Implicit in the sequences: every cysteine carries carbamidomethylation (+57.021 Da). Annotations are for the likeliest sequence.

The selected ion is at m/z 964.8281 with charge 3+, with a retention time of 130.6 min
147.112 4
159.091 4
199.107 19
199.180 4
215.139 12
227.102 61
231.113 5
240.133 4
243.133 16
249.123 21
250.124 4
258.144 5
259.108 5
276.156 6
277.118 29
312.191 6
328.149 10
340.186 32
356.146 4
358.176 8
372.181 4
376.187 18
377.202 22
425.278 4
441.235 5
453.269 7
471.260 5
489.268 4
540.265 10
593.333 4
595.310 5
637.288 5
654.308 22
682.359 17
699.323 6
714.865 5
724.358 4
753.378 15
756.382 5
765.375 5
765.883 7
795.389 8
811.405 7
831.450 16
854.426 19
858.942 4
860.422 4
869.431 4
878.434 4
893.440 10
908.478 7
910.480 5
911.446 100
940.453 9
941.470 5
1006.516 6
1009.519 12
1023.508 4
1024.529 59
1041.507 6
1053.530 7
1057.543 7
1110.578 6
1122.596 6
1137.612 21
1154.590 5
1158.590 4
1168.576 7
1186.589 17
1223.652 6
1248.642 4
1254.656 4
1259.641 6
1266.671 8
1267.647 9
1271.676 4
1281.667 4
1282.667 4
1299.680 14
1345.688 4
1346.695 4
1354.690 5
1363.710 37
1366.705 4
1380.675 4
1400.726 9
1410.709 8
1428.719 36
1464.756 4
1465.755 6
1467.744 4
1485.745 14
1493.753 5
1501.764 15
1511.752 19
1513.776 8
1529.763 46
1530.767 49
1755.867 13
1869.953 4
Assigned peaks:
147.11 y1
276.16 y2
377.20 y3
540.27 y4
654.31 y5
753.38 y6
854.43 y7
911.45 y8
1024.53 y9
1137.61 y10
1363.71 y12
682.36 y12^2+
1464.76 y13
277.12 b2
376.19 b3
489.27 b4
831.45 b6
1057.54 b8
1186.59 b9
1299.68 b10
1428.72 b11
714.87 b11^2+
1529.76 b12
1755.87 b14
878.43 b14^2+
258.14 y2-H2O
637.29 y5-NH3
893.44 y8-H2O
1006.52 y9-H2O
1248.64 y11-H2O
1345.69 y12-H2O
1346.70 y12-NH3
259.11 b2-H2O
358.18 b3-H2O
471.26 b4-H2O
1168.58 b9-H2O
1281.67 b10-H2O
1410.71 b11-H2O
1511.75 b12-H2O
756.38 b12-H2O^2+
869.43 b14-H2O^2+
249.12 a2
1158.59 a9
1271.68 a10
1400.73 a11
1501.76 a12
199.11 internal TP
215.14 internal EL-CO
227.10 internal PE
243.13 internal EL
328.15 internal ETP
340.19 internal PEI
356.15 internal PEE
441.24 internal LETP
453.27 internal PEII
699.32 internal PEELET
159.09 immonium W
1282.67 b10-H2O M+1
1465.76 y13 M+1
1530.77 b12 M+1
Hits:
1. EFVLWRPEELETPEIIGTVNYTEK, 0.99
Modified residues: none; Error: +1.1 ppm; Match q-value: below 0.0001

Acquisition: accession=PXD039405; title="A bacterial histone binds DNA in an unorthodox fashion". Conditions of this sample: organism: Bdellovibrio bacteriovorus; material: cells; extract: whole cell extract; method: Q Exactive, HCD, 120 min gradient. Digestion protease: trypsin. Fragmented using HCD.